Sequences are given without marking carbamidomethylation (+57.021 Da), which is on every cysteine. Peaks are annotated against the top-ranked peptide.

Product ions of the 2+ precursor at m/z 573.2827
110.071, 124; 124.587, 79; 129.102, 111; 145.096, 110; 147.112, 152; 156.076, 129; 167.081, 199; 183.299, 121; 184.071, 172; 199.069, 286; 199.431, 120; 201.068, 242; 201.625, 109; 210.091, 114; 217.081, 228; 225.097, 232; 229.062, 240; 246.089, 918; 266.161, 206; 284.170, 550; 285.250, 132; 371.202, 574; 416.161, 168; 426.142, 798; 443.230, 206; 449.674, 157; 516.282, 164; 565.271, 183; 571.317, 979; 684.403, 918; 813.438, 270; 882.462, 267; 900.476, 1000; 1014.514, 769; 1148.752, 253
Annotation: y1 +K (147.11), y2 +H (284.17), y3 +S (371.20), y5 +SL (571.32), y6 +L (684.40), y7 +E (813.44), y8 +S (900.48), y9 +N (1014.51), b2 +MN (246.09), y1-18 (129.10), y2-18 (266.16), y8-18 (882.46), b2-17 (229.06), int. SE-18 (199.07), int. SE (217.08), int. SH (225.10), imm H (110.07)
Best match: MNSELSLSHK
Conf.: very high
Molecular formula: C47H80N14O17S; Precursor mass error: -3.3 ppm; Explained intensity: 69%; Neutral mass: 1144.551 Da; Stretches of unproven order: S6-L7

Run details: Species sampled: Homo sapiens. The fragments were produced by HCD.